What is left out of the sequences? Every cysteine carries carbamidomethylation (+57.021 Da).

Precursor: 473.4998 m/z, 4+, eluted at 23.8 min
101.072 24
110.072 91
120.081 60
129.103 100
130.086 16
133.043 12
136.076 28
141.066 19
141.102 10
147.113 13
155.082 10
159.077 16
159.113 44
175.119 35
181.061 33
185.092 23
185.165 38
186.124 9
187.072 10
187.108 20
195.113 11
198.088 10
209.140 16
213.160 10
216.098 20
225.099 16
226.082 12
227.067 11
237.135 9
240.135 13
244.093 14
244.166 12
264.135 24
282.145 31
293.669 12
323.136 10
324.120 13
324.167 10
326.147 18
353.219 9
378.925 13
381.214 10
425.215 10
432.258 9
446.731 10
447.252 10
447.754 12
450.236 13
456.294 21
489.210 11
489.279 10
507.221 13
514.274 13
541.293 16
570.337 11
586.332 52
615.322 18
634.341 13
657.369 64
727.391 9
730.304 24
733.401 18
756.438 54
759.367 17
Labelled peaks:
175.119	y1
432.258	y3
489.279	y4
586.332	y5
293.669	y5(2+)
657.369	y6
756.438	y7
447.252	y8(2+)
541.293	y10(2+)
634.341	y12(2+)
727.391	y14(2+)
244.093	b2
226.082	b2-18
227.067	b2-17
323.136	b3-18
324.120	b3-17
507.221	b5-18
101.072	a1
216.098	a2
264.135	internal PPS-18
282.145	internal PPS
324.167	internal SHV
326.147	internal TSH
381.214	internal PPSV
425.215	internal VTSH
110.072	immonium H
Top candidate: QDPPSVSVTSHVAPGKER (very strong, 99%)
Modifications: none | Formula: C80H131N25O28 | Calculated mass: 1889.9595 Da | From protein: Zinc-alpha-2-glycoprotein (AZGP1, A0A3Q2I8Y6) | Residues: 229-246 | Species: Equus caballus | Measured neutral mass: 1889.970 Da

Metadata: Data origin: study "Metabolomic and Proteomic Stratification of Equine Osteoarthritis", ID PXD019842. Taxon: Equus caballus. The sample: material: synovial fluid; extract: native (no depletion). The protease here was trypsin. Instrument of acquisition: Q Exactive.